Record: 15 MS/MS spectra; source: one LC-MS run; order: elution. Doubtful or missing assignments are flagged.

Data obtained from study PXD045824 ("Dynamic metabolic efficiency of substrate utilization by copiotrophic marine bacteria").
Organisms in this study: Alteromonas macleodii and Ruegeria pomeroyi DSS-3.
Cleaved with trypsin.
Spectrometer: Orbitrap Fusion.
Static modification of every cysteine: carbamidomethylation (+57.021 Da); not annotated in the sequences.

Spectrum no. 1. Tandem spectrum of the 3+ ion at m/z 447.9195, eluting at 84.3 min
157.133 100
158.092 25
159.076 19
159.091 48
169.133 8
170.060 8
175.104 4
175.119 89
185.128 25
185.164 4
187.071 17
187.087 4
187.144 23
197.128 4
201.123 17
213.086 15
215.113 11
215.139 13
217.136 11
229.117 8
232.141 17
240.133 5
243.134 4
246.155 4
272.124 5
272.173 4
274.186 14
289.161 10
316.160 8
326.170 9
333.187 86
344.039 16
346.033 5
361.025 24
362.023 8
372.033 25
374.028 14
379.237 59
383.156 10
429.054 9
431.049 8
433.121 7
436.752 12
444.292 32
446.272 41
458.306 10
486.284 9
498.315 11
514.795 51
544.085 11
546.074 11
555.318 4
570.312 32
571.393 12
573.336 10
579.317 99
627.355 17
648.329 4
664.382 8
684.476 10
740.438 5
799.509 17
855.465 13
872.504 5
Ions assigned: 175.119: y1+ +R, 379.237: y6++, 436.752: y7++ +D, 486.284: y8++ +V, 514.795: y9++ +G, 579.317: y10++ +E, 185.128: b2+ +AI, 158.092: y1-NH3+, 498.315: y4-NH3+, 627.355: y5-NH3+, 740.438: y6-NH3+, 855.465: y7-NH3+, 570.312: y10-H2O++, 157.133: a2+, 159.076: internal-EG-CO, 187.071: internal-EG, 201.123: internal-DL-CO, 215.139: internal-IE-CO, 229.117: internal-DL, 243.134: internal-IE, 272.124: internal-GVD
Suggested sequence: AIEGVDLEALRR (99%)

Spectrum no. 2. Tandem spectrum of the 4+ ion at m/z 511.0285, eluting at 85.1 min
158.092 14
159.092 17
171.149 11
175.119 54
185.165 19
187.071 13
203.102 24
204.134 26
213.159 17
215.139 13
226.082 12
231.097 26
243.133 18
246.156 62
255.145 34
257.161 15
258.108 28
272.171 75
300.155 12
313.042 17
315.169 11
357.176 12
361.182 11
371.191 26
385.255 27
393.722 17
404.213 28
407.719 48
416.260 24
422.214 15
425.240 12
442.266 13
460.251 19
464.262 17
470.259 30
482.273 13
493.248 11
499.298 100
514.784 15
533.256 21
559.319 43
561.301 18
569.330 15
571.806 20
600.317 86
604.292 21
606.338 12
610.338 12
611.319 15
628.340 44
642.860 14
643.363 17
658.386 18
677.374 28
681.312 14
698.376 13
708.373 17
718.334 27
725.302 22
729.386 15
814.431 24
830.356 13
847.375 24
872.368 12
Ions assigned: 175.119: y1+ +R, 272.171: y2+ +P, 385.255: y3+ +L, 499.298: y4+ +N, 628.340: y5+ +E, 729.386: y6+ +T, 422.214: b5+, 493.248: b6+ +A, 606.338: b7+ +L, 677.374: b8+ +A, 814.431: b9+ +H, 407.719: b9++, 464.262: b10++ +I, 514.784: b11++ +T, 571.806: b13++ +GG, 600.317: b14++ +G, 255.145: y2-NH3+, 482.273: y4-NH3+, 611.319: y5-NH3+, 698.376: b16-H2O++, 158.092: a3+, 203.102: internal-TE-CO, 215.139: internal-IT, 231.097: internal-TE, 357.176: internal-ENL
Suggested sequence: AGGVHALAHITGGGLTENLPR (99%)
Probable co-eluting peptide: AGELVVIENAEAEGK/3 at m/z 510.27, with 204.134: y2+, 258.108: b3+, 371.191: b4+, 404.213: y4+, 470.259: b5+, 533.256: y5+, 569.330: b6+, 604.292: y6+, 718.334: y7+, 847.375: y8+

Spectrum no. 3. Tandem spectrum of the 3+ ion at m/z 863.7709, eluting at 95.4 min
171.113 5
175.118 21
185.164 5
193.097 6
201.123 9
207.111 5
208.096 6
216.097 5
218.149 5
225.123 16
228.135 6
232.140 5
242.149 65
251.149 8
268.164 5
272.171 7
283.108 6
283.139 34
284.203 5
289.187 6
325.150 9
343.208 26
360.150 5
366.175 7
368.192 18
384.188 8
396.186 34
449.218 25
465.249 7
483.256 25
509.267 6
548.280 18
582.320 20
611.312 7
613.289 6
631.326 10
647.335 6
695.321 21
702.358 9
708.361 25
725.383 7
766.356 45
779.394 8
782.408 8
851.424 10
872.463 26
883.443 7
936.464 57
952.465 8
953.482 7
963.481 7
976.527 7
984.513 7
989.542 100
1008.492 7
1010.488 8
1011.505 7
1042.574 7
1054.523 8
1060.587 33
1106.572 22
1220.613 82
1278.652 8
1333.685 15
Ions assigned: 218.149: y2+ +AK, 289.187: y3+ +A, 449.218: y4+ +C, 548.280: y5+ +V, 695.321: y6+ +M[+15.9949], 766.356: y7+ +A, 936.464: y9+ +GL, 1106.572: y11+ +GI, 242.149: b2+ +LQ, 201.123: y2-NH3+, 631.326: y6-CH4SO+, 702.358: y7-CH4SO+, 872.463: y9-CH4SO+, 1042.574: y11-CH4SO+, 225.123: b2-NH3+, 228.135: internal-GIG, 283.139: internal-QPG, 360.150: internal-TSGN, 384.188: internal-PGQT, 483.256: internal-PGQTV, 582.320: internal-PGQTVV
Suggested sequence: LQPGQTVVEATSGNTGIGLAM[+15.9949]VCAAK (90%)

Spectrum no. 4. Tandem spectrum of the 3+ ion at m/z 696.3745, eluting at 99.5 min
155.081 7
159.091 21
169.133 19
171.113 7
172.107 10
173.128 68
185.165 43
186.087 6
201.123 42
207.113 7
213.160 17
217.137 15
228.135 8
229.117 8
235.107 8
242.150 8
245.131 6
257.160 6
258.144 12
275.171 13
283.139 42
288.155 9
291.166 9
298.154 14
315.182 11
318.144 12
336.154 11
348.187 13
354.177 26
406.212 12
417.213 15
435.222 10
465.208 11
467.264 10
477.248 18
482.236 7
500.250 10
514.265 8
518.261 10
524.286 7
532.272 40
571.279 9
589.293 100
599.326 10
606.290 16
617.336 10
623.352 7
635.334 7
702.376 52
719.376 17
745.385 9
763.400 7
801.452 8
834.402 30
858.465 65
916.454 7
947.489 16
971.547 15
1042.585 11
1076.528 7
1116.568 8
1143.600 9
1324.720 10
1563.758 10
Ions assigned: 291.166: y3+ +SGK, 348.187: y4+ +G, 532.272: y6+ +PS, 589.293: y7+ +G, 702.376: y8+ +I, 801.452: y9+ +V, 858.465: y10+ +G, 971.547: y11+ +I, 1042.585: y12+ +A, 1324.720: y15+ +PGQ, 201.123: b2+ +TV, 288.155: b3+ +S, 435.222: b4+ +F, 635.334: b6+ +TV, 763.400: b7+ +Q, 1116.568: b11+, 514.265: y6-H2O+, 571.279: y7-H2O+, 417.213: b4-H2O+, 518.261: b5-H2O+, 745.385: b7-H2O+, 173.128: a2+, 155.081: internal-PG, 171.113: internal-IG, 186.087: internal-GQ, 207.113: internal-SF-CO, 228.135: internal-VQ, 235.107: internal-SF, 242.150: internal-AIG, 283.139: internal-QPG, 318.144: internal-SFT-H2O, 336.154: internal-SFT, 354.177: internal-PGQA, 467.264: internal-PGQAI
Suggested sequence: TVSFTVQPGQAIGVIGPSGSGK (99%)
Probable co-eluting peptide: LVWKPSTTTELDLEAMQK/3 at m/z 697.37, with 213.160: b2+, 275.171: y2+, 406.212: y3+, 477.248: y4+, 606.290: y5+, 719.376: y6+, 834.402: y7+, 947.489: y8+, 1076.528: y9+, 1143.600: b10+, 1563.758: y14+

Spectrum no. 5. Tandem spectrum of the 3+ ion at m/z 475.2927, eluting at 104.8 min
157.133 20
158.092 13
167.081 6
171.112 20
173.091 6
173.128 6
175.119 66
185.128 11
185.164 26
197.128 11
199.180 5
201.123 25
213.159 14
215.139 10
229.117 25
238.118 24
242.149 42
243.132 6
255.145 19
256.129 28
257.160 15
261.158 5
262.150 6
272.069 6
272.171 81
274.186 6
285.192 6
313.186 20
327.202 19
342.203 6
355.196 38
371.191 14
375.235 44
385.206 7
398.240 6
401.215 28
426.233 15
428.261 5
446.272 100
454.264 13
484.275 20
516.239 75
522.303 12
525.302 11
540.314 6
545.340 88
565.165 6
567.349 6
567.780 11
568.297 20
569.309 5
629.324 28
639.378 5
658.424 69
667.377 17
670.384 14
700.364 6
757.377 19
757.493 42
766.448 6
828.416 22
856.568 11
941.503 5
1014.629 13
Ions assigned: 175.119: y1+ +R, 274.186: y2+ +V, 375.235: y3+ +T, 446.272: y4+ +A, 545.340: y5+ +V, 658.424: y6+ +L, 757.493: y7+ +V, 856.568: y8+ +V, 1014.629: y10+ +SA, 242.149: b3+ +AGI, 313.186: b4+ +A, 667.377: b8+, 766.448: b9+ +V, 158.092: y1-NH3+, 257.160: y2-NH3+, 428.261: y4-H2O+, 285.192: a4+, 639.378: a8+, 157.133: internal-IA-CO, 171.112: internal-GI, 173.091: internal-AT, 173.128: internal-TV-CO, 185.128: internal-IA, 185.164: internal-VL-CO, 201.123: internal-TV, 213.159: internal-VL, 238.118: internal-APS-H2O, 256.129: internal-APS, 355.196: internal-PSAV, 454.264: internal-PSAVV, 567.349: internal-PSAVVL
Suggested sequence: AGIAPSAVVLVATVR (99%)
Probable co-eluting peptide: AAVELLAGALDEPR/3 at m/z 475.60, with 272.171: y2+, 371.191: b4+, 401.215: y3+, 484.275: b5+, 516.239: y4+, 629.324: y5+, 700.364: y6+, 828.416: y8+, 941.503: y9+

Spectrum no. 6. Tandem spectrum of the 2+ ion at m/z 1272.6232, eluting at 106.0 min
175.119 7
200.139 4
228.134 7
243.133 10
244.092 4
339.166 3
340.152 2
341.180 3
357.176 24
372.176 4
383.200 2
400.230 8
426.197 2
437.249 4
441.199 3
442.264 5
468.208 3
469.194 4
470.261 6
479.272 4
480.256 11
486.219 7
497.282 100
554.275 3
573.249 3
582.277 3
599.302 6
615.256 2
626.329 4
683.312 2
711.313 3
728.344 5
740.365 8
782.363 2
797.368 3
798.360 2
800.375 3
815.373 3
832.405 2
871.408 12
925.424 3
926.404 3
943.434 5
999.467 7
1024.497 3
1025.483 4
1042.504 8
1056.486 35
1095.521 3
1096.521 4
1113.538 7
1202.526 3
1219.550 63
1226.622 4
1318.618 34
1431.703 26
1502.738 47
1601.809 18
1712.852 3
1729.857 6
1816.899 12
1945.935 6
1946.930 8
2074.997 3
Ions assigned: 175.119: y1+ +R, 400.230: y4+ +PGA, 497.282: y5+ +P, 626.329: y6+ +E, 740.365: y7+ +N, 871.408: y8+ +M, 999.467: y9+ +Q, 1056.486: y10+ +G, 1219.550: y11+ +Y, 1318.618: y12+ +V, 1431.703: y13+ +L, 1502.738: y14+ +A, 1601.809: y15+ +V, 1729.857: y16+ +Q, 1816.899: y17+ +S, 1945.935: y18+ +E, 2074.997: y19+ +E, 243.133: b2+ +LE, 357.176: b3+ +N, 470.261: b4+ +L, 599.302: b5+ +E, 728.344: b6+ +E, 815.373: b7+ +S, 943.434: b8+ +Q, 1042.504: b9+ +V, 1113.538: b10+ +A, 1226.622: b11+ +L, 383.200: y4-NH3+, 480.256: y5-NH3+, 1202.526: y11-NH3+, 1712.852: y16-NH3+, 339.166: b3-H2O+, 340.152: b3-NH3+, 582.277: b5-NH3+, 711.313: b6-NH3+, 797.368: b7-H2O+, 925.424: b8-H2O+, 926.404: b8-NH3+, 1024.497: b9-H2O+, 1025.483: b9-NH3+, 1095.521: b10-H2O+, 1096.521: b10-NH3+, 442.264: a4+, 200.139: internal-NL-CO, 228.134: internal-NL, 244.092: internal-EN, 372.176: internal-LEE, 486.219: internal-ENLE, 1946.930: y18+ isotope
Suggested sequence: LENLEESQVALVYGQMNEPPGAR (99%)

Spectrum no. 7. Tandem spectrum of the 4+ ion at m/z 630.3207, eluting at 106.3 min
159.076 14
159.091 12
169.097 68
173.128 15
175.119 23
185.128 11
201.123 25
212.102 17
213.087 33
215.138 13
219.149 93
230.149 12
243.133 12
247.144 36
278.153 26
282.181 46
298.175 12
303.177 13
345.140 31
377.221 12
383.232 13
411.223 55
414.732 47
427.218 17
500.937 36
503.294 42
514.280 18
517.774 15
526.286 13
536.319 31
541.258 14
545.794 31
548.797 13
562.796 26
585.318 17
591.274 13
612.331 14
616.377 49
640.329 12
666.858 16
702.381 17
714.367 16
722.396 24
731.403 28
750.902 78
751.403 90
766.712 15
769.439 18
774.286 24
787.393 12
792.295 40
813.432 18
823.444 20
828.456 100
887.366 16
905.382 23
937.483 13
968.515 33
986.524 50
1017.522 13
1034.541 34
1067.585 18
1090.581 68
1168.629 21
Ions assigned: 278.153: y2+ +MK, 377.221: y3+ +V, 514.280: y4+ +H, 585.318: y5+ +A, 769.439: y7+ +AL, 1090.581: y10+ +PSH, 545.794: y10++, 666.858: y12++ +LE, 702.381: y13++ +A, 750.902: y14++ +P, 500.937: y14+++, 792.295: b7+, 905.382: b8+ +I, 1034.541: y20-NH3++, 774.286: b7-H2O+, 887.366: b8-H2O+, 282.181: internal-IPA, 411.223: internal-PALE, 427.218: internal-LEPS, 751.403: y14++ isotope
Suggested sequence: LCCATEGIIPALEPSHALAHVMK (99%)
Probable co-eluting peptide: FVSAADITVGTPDISLAGR/3 at m/z 630.67, with 175.119: y1+, 247.144: b2+, 303.177: y3+, 503.294: y5+, 591.274: b6+, 616.377: y6+, 731.403: y7+, 828.456: y8+, 986.524: y10+

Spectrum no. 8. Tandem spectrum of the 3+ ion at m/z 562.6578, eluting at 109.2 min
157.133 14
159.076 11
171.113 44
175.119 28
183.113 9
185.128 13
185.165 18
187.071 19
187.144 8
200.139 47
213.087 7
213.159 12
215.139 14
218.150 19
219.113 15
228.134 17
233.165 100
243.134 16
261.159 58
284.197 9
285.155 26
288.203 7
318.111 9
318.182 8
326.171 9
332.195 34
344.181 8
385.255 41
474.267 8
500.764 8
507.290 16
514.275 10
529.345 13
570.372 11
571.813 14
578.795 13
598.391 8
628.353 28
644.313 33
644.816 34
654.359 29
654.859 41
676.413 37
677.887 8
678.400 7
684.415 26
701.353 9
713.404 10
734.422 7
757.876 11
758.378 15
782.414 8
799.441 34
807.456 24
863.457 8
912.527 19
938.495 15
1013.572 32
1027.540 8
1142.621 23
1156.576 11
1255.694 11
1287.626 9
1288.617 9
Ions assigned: 175.119: y1+ +R, 288.203: y2+ +I, 385.255: y3+ +P, 570.372: y5+ +GK, 684.415: y6+ +N, 799.441: y7+ +D, 912.527: y8+ +L, 1013.572: y9+ +T, 507.290: y9++, 1142.621: y10+ +E, 571.813: y10++, 1255.694: y11+ +L, 628.353: y11++, 677.887: y12++ +V, 713.404: y13++ +A, 261.159: b2+ +LF, 332.195: b3+ +A, 782.414: y7-NH3+, 233.165: a2+, 171.113: internal-AV, 185.165: internal-VL-CO, 187.144: internal-TL-CO, 213.159: internal-VL, 215.139: internal-TL, 219.113: internal-FA, 243.134: internal-LE, 284.197: internal-AVL, 318.182: internal-FAV, 326.171: internal-LET-H2O, 344.181: internal-LET
Suggested sequence: LFAVLETLDNGKPIR (99%)

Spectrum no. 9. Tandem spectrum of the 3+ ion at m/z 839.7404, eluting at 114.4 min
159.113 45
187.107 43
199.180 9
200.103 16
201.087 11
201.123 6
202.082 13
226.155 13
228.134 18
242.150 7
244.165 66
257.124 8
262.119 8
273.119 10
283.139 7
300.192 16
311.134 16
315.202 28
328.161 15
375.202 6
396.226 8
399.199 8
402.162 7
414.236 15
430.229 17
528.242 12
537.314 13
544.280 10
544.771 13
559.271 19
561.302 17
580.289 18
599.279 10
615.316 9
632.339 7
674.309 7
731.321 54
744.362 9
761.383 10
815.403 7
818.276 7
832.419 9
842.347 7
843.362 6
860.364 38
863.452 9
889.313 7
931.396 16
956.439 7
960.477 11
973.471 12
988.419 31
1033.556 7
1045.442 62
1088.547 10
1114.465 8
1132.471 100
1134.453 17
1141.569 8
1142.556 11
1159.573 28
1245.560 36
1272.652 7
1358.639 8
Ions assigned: 244.165: y2+ +PK, 315.202: y3+ +A, 430.229: y4+ +D, 559.271: y5+ +E, 731.321: y7+ +GD, 860.364: y8+ +E, 931.396: y9+ +A, 988.419: y10+ +G, 1045.442: y11+ +G, 1132.471: y12+ +S, 1245.560: y13+ +I, 1358.639: y14+ +L, 187.107: b2+ +SV, 300.192: b3+ +L, 414.236: b4+ +N, 561.302: b5+ +F, 632.339: b6+ +A, 761.383: b7+ +E, 832.419: b8+ +A, 960.477: b9+ +Q, 1159.573: b11+ +QA, 1272.652: b12+ +L, 226.155: y2-H2O+, 842.347: y8-H2O+, 1114.465: y12-H2O+, 396.226: b4-H2O+, 544.280: b5-NH3+, 615.316: b6-NH3+, 744.362: b7-NH3+, 1141.569: b11-H2O+, 1142.556: b11-NH3+, 159.113: a2+, 200.103: internal-AQ, 201.087: internal-AE, 201.123: internal-IS, 202.082: internal-SGG, 228.134: internal-LN, 257.124: internal-QQ, 262.119: internal-NF, 273.119: internal-SGGA, 328.161: internal-AQQ, 375.202: internal-LNF, 399.199: internal-AQQA
Suggested sequence: SVLNFAEAQQALISGGAEGDEDAPK (99%)

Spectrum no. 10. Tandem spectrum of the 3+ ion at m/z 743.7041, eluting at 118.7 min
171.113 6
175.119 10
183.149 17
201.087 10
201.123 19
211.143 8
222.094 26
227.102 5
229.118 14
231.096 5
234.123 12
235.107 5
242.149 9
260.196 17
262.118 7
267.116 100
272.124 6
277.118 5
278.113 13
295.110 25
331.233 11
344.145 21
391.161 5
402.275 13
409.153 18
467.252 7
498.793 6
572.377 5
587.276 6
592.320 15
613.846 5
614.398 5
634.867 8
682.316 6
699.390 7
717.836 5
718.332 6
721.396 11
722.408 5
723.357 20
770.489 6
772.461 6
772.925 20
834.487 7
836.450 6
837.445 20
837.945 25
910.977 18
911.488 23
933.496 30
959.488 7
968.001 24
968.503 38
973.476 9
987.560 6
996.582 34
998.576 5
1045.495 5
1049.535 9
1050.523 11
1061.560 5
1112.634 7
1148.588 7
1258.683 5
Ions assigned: 260.196: y2+ +LK, 331.233: y3+ +A, 402.275: y4+ +A, 572.377: y6+ +AV, 772.461: y8+ +AE, 1112.634: y12+, 634.867: y13++ +R, 699.390: y14++ +E, 772.925: y15++ +F, 837.445: y16++ +E, 910.977: y17++ +F, 968.001: y18++ +N, 1049.535: y19++ +Y, 295.110: b2+ +MY, 409.153: b3+ +N, 959.488: y18-NH3++, 267.116: a2+, 242.149: internal-AVA, 272.124: internal-AEA, 391.161: internal-NFE, 837.945: y16++ isotope, 968.503: y18++ isotope
Suggested sequence: MYNFEFERPGSVAEAVAALK (99%)
Probable co-eluting peptide: VLHSGVGAITETDVGLAEASGAPIMGFNVR/4 at m/z 742.88, with 175.119: y1+, 592.320: y5+, 721.396: b8+, 723.357: y6+, 834.487: b9+, 933.496: y8+, 1061.560: y10+, 1148.588: y11+

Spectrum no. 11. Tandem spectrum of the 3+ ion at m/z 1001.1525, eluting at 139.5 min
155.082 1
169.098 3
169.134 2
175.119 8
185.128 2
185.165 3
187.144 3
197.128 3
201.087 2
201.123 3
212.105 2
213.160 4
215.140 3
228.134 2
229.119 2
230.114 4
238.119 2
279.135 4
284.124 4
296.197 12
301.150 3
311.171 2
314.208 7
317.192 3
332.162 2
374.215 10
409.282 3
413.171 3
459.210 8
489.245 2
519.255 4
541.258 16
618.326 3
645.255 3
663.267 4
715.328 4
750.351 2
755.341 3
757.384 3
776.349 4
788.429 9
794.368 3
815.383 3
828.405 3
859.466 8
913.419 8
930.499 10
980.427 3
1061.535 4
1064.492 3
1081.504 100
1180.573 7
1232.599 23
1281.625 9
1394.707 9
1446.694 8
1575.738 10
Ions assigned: 175.119: y1+ +R, 374.215: y3+ +AQ, 489.245: y4+ +D, 750.351: y6+ +FN, 913.419: y7+ +Y, 1081.504: y9+ +PA, 541.258: y9++, 1180.573: y10+ +V, 1281.625: y11+ +T, 1394.707: y12+ +I, 794.368: b7+, 980.427: b9+ +GE, 1064.492: y9-NH3+, 284.124: b3-H2O+, 413.171: b4-H2O+, 663.267: b6-H2O+, 776.349: b7-H2O+, 169.098: internal-PA, 169.134: internal-VP-CO, 185.165: internal-VI-CO, 187.144: internal-IT-CO, 197.128: internal-VP, 201.087: internal-AE, 201.123: internal-VT, 212.105: internal-TQ-H2O, 213.160: internal-VI, 215.140: internal-IT, 229.119: internal-EV, 230.114: internal-TQ, 296.197: internal-VIT-H2O, 301.150: internal-TQA, 314.208: internal-VIT, 332.162: internal-PAY, 459.210: internal-EEVT
Suggested sequence: ETAESYLGEEVTQAVITVPAYFNDAQR (90%)

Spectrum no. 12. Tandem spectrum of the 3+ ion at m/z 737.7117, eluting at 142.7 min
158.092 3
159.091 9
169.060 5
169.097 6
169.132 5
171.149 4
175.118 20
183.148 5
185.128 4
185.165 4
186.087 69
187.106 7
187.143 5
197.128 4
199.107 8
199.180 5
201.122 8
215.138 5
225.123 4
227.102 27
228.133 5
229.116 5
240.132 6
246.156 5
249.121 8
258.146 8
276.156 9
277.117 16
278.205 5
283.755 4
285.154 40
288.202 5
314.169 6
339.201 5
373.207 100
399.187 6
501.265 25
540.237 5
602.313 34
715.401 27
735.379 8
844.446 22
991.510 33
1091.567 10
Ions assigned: 276.156: y2+ +EK, 373.207: y3+ +P, 187.106: y3++, 501.265: y5+ +GA, 602.313: y6+ +T, 715.401: y7+ +I, 844.446: y8+ +E, 991.510: y9+ +F, 186.087: b2+ +AN, 285.154: b3+ +V, 258.146: y2-H2O+, 169.060: b2-NH3+, 158.092: a2+, 169.097: internal-AP, 187.143: internal-TL-CO, 197.128: internal-TL-H2O, 199.107: internal-PE-CO, 201.122: internal-LS, 215.138: internal-TL, 227.102: internal-PE, 249.121: internal-FE-CO, 277.117: internal-FE, 314.169: internal-VVD
Suggested sequence: ANVVDSTLSSFVFEITGAPEK (90%)

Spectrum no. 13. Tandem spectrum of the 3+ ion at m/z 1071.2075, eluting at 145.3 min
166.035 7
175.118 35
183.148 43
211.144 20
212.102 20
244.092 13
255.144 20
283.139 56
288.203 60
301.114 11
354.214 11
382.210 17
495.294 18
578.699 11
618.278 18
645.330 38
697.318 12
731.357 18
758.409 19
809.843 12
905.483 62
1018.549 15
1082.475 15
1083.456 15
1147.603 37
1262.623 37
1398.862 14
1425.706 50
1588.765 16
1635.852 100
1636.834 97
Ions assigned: 175.118: y1+ +R, 288.203: y2+ +I, 645.330: y5+ +QND, 758.409: y6+ +L, 905.483: y7+ +F, 1018.549: y8+ +I, 1147.603: y9+ +E, 1262.623: y10+ +D, 1425.706: y11+ +Y, 1635.852: y13+ +PI, 244.092: b2+ +DQ, 301.114: b3+ +G, 1082.475: b10+, 697.318: b7-H2O+, 183.148: internal-LP-CO, 211.144: internal-LP, 212.102: internal-PGG, 283.139: internal-PGGA, 382.210: internal-PGGAV, 495.294: internal-PGGAVL, 618.278: internal-PIYDE, 731.357: internal-PIYDEI
Suggested sequence: DQGVDTVFGYPGGAVLPIYDEIFLQNDIR (90%)

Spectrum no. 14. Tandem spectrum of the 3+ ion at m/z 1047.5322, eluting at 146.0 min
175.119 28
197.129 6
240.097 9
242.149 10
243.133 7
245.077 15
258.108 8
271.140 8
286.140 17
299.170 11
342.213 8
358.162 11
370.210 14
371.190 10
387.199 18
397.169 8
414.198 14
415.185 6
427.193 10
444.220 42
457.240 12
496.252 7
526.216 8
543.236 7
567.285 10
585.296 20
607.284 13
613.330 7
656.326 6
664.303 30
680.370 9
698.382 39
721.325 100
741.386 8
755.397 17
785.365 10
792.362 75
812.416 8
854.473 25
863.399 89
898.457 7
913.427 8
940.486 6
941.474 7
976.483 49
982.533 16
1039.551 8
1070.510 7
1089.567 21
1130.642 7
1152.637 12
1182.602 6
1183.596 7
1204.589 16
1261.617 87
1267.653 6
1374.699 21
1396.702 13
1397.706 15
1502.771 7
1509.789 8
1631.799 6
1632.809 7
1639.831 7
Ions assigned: 175.119: y1+ +R, 387.199: y3+ +PD, 444.220: y4+ +G, 607.284: y5+ +Y, 664.303: y6+ +G, 721.325: y7+ +G, 792.362: y8+ +A, 863.399: y9+ +A, 976.483: y10+ +L, 1089.567: y11+ +L, 1204.589: y12+ +D, 1261.617: y13+ +G, 1374.699: y14+ +I, 1502.771: y15+ +Q, 1631.799: y16+ +E, 242.149: b3+ +AAV, 299.170: b4+ +G, 370.210: b5+ +A, 457.240: b6+ +S, 585.296: b7+ +Q, 698.382: b8+ +I, 755.397: b9+ +G, 854.473: b10+ +V, 982.533: b11+ +Q, 1039.551: b12+ +G, 1152.637: b13+ +I, 1267.653: b14+ +D, 1396.702: b15+ +E, 1509.789: b16+ +L, 427.193: y4-NH3+, 567.285: b7-H2O+, 680.370: b8-H2O+, 342.213: a5+, 240.097: internal-EQ-H2O, 243.133: internal-EL, 245.077: internal-DE, 258.108: internal-EQ, 286.140: internal-GID, 358.162: internal-IDE, 371.190: internal-LEQ, 414.198: internal-QGID, 415.185: internal-GIDE, 1397.706: b15+ isotope, 1632.809: y16+ isotope
Suggested sequence: AAVGASQIGVQGIDELEQIGDLLAAGGYGPDR (99%)

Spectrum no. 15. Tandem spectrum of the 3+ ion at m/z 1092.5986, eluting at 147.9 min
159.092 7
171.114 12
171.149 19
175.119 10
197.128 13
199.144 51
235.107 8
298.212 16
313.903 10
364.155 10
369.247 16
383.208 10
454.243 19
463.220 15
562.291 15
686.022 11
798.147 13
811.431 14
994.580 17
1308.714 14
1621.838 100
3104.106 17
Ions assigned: 175.119: y1+ +R, 1621.838: y14+, 811.431: y14++, 199.144: b2+ +VV, 298.212: b3+ +V, 369.247: b4+ +A, 171.149: a2+, 171.114: internal-VA, 197.128: internal-PV, 235.107: internal-AY, 383.208: internal-PVW, 454.243: internal-PVWA, 463.220: internal-VAYE, 159.092: imm(W)
Suggested sequence: VVVAYEPVWAIGTGLVPTLEQIAEVHDTLR (60%)